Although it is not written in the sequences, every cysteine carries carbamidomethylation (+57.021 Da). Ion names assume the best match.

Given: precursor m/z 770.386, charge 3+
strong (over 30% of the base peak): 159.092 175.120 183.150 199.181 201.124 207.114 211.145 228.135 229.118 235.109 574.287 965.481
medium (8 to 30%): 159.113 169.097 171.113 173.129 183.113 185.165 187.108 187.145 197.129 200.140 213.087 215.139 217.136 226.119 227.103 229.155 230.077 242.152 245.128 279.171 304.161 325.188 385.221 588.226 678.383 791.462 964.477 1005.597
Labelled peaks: nothing assigned
Peptide matches: not identified

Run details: The sample was prepared from Mus musculus. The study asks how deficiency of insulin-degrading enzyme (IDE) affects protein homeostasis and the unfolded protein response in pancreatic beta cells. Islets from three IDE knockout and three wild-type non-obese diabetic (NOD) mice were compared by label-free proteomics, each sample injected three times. The proteins were cleaved with trypsin. Instrument of acquisition: timsTOF. Multiply charged fragments may be listed at their singly charged m/z, since the data were charge-deconvoluted.